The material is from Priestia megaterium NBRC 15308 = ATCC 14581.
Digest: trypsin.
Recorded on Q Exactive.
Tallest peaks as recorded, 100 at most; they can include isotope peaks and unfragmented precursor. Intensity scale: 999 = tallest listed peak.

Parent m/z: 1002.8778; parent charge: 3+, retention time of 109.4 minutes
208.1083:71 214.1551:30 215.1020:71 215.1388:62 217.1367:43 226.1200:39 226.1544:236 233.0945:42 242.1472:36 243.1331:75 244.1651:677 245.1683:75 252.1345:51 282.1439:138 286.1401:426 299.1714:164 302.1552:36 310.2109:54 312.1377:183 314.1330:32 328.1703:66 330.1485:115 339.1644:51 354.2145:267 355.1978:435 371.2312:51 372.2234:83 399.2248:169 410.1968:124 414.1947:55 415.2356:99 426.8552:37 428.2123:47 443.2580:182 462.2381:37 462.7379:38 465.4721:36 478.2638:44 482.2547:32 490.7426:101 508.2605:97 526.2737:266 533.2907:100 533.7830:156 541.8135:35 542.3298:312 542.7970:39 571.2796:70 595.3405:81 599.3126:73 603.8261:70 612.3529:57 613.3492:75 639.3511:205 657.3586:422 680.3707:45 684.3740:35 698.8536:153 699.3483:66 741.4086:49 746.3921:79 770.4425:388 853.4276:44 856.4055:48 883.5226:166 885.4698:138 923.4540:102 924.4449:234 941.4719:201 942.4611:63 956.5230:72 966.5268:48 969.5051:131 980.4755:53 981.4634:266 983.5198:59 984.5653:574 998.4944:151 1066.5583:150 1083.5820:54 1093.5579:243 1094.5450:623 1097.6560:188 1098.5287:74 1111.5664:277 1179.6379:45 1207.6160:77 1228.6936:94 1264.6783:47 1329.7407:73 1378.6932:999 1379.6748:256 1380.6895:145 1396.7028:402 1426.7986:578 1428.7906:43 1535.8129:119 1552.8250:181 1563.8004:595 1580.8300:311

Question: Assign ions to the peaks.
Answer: 215.1020 [int DV], 215.1388 [int LT], 226.1200 [int QP], 226.1544 [y2-H2O], 233.0945 [int TM], 243.1331 [int LE], 244.1651 [y2], 245.1683 [y2 isotope], 282.1439 [b3-NH3], 286.1401 [int DGI], 299.1714 [b3], 312.1377 [int PTM-H2O], 330.1485 [int PTM], 354.2145 [y3-H2O], 355.1978 [y3-NH3], 372.2234 [y3], 399.2248 [int DGIL], 410.1968 [b4-H2O], 414.1947 [int DVAQ], 428.2123 [b4], 443.2580 [y4], 462.2381 [b8-H2O 2+], 462.7379 [b8-H2O 2+ isotope], 490.7426 [b9-H2O 2+], 542.3298 [y5], 603.8261 [b11-H2O 2+], 639.3511 [y6-H2O], 657.3586 [y6], 680.3707 [b6-NH3], 698.8536 [b13 2+], 746.3921 [b14-H2O 2+], 770.4425 [y7], 883.5226 [y8], 923.4540 [b8-H2O], 924.4449 [b8-NH3], 941.4719 [b8], 980.4755 [b9-H2O], 981.4634 [b9-NH3], 984.5653 [y9], 998.4944 [b9], 1083.5820 [a10], 1093.5579 [b10-H2O], 1094.5450 [b10-NH3], 1097.6560 [y10], 1111.5664 [b10], 1207.6160 [b11-NH3], 1228.6936 [y11], 1329.7407 [y12], 1378.6932 [b13-H2O], 1379.6748 [b13-NH3], 1380.6895 [b13-NH3 isotope], 1396.7028 [b13], 1426.7986 [y13], 1552.8250 [a15], 1563.8004 [b15-NH3], 1580.8300 [b15]

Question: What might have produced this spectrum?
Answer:
1. QGLELREDGILGDLAPTMLTLLDVAQPK, probability 0.99

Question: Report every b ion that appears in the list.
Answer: b3, b4, b8, b9, b10, b13 and b15.

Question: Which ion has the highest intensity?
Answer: At m/z 1378.6932 the ion is b13-H2O, which denotes the first 13 residues (QGLELREDGILGD), charge 1+ after loss of water.

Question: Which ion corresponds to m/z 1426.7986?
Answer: You are looking at y13 at m/z 1426.7986, which corresponds to the last 13 residues (PTMLTLLDVAQPK), charge 1+.